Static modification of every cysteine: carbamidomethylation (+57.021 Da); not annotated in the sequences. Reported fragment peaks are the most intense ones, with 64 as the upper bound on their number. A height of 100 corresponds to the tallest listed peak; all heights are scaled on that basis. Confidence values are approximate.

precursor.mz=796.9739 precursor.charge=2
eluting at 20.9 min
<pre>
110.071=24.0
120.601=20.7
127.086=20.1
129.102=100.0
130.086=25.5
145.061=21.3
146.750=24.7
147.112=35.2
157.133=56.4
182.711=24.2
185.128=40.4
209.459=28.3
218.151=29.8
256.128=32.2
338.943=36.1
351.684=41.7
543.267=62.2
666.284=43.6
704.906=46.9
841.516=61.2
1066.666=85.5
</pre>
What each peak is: y1+ 147.112; y2+ 218.151; y8+ 841.516; y10+ 1066.666; y14++ 704.906; b2+ 185.128; y1-H2O+ 129.102; y1-NH3+ 130.086; a2+ 157.133
What it could be:
1. ALVDGAPKPLKEGVAK: probable
Modifications: none; Chemical formula: C72H125N19O21; Theoretical neutral mass: 1591.9297 Da; Error: +2.2 ppm; Matched intensity: 56%; Backbone bonds with an ion: 5 of 15; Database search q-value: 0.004; Neutral mass: 1591.933 Da; Residues whose order the peaks leave open: A1-L2, V3-A6, P7-K8, P9-V14

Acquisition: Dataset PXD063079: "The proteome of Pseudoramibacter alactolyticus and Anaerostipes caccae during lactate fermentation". Species listed for the study: Anaerostipes caccae and Pseudoramibacter alactolyticus. Digestion protease: trypsin. These are HCD spectra acquired on Q Exactive.